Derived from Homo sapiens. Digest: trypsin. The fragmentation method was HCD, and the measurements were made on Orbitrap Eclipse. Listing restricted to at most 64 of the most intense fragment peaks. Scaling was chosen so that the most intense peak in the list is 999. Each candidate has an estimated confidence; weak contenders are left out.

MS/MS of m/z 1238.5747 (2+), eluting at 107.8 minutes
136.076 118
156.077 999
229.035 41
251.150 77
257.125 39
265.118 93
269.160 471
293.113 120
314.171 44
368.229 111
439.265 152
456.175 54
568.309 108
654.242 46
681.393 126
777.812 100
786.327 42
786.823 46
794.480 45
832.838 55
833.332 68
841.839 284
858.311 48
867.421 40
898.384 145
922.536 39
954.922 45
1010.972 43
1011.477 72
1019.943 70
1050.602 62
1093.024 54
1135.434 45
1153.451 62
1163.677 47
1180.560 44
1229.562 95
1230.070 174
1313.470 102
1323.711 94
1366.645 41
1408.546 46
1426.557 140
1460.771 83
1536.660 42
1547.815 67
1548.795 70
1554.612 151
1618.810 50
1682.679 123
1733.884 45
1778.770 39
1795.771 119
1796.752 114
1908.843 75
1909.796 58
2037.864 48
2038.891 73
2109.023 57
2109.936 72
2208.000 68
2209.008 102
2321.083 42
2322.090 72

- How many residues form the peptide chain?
  It has 21 residues.

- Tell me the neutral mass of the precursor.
  First m/z − 1.00728, then × 2: 2475.135 Da.

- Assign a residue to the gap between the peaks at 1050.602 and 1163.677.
  A difference of 113.075 is observed; it matches leucine or isoleucine (L/I), residue mass 113.084.

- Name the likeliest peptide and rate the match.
  EYYSEADASHC(cam)IQQILEAVLH, 0.99

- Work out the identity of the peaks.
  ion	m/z
imm(Y)	136.076
y1	156.077
y2-H2O	251.150
internal-QQ	257.125
a2	265.118
y2	269.160
b2	293.113
internal-LEA	314.171
y3	368.229
y4	439.265
b3	456.175
y5	568.309
b5-H2O	654.242
y6	681.393
b13 2+	777.812
y7	794.480
b14-H2O 2+	832.838
b14-NH3 2+	833.332
b14 2+	841.839
b7	858.311
b15 2+	898.384
y8	922.536
b16 2+	954.922
y9	1050.602
b10-H2O	1135.434
b10	1153.451
y10	1163.677
parent-H2O 2+	1229.562
parent-NH3 2+	1230.070
b11	1313.470
y11	1323.711
b12-H2O	1408.546
b12	1426.557
y12	1460.771
y13	1547.815
b13	1554.612
b14	1682.679
y15	1733.884
b15	1795.771
b16	1908.843
b17	2037.864
b19	2208.000
b19 13C	2209.008
b20	2321.083
b20 13C	2322.090

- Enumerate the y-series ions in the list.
  y1, y2, y3, y4, y5, y6, y7, y8, y9, y10, y11, y12, y13 and y15.

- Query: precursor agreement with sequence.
  The error is -1.1 ppm relative to the theoretical m/z of 1238.5761.

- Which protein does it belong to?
  Calcium/calmodulin-dependent protein kinase type II subunit beta (CAMK2B, Q13554), residues 106 to 126 (shared; other genes: 1).